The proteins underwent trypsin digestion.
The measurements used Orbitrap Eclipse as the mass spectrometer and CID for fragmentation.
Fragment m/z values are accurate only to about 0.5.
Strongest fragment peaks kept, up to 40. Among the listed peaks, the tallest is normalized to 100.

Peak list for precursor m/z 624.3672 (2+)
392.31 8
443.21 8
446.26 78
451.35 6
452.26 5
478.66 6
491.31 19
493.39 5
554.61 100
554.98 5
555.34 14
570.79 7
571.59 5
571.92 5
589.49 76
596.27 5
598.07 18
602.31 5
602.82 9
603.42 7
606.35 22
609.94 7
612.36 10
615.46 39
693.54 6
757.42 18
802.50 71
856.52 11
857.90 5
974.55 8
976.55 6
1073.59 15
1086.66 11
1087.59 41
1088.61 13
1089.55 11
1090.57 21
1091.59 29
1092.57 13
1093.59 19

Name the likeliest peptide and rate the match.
{"(+304.21)-SVPVDTAVR": "very strong"}

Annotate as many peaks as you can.
446.26 y4
757.42 y7
856.52 y8
392.31 b1
491.31 b2
802.50 b5
974.55 b7
1073.59 b8
615.46 precursor-H2O++